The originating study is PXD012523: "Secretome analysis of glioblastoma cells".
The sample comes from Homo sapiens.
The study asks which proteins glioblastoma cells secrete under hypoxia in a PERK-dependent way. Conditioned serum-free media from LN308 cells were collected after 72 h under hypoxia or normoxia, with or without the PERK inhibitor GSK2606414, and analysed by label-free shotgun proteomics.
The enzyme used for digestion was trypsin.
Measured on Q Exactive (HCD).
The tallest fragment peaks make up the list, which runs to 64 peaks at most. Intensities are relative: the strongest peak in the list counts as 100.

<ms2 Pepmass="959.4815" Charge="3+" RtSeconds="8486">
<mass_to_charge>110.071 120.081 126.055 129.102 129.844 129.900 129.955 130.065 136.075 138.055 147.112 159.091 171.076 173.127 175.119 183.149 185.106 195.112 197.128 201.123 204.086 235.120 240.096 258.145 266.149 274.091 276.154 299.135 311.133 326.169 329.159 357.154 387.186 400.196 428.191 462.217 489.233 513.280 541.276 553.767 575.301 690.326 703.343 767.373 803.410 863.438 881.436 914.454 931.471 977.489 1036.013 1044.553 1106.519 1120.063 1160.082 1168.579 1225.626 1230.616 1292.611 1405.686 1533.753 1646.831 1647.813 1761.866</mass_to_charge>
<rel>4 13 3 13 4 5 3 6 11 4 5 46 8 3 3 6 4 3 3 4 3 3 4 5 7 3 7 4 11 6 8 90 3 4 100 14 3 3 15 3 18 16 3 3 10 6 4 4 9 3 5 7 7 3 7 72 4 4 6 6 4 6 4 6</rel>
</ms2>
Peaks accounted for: 110.071: immonium H | 129.102: y1-H2O | 136.075: immonium Y | 147.112: y1 | 159.091: immonium W | 171.076: b2 | 195.112: internal PP | 235.120: internal PH | 258.145: y2-H2O | 266.149: internal PPA | 276.154: y2 | 329.159: a3 | 357.154: b3 | 387.186: y3-H2O | 400.196: a4 | 428.191: b4 | 462.217: y4 | 513.280: a5 | 541.276: b5 | 575.301: y5 | 690.326: y6 | 803.410: y7 | 931.471: y8 | 1036.013: y17^2 | 1044.553: y9 | 1168.579: y20^2
Sequence: [Delta:H(2)C(2)]-SGWALPPAPHSYINEWLQIDLGEEK
How sure: high, 90%
Monoisotopic mass: 2875.4181 Da; Precursor error: +1.6 ppm; Backbone bonds with an ion: 13 of 24; Species: Homo sapiens; Neutral mass: 2875.423 Da; Residues the ladder does not order: S1-G2, P6-A8, P9-W16, G22-E23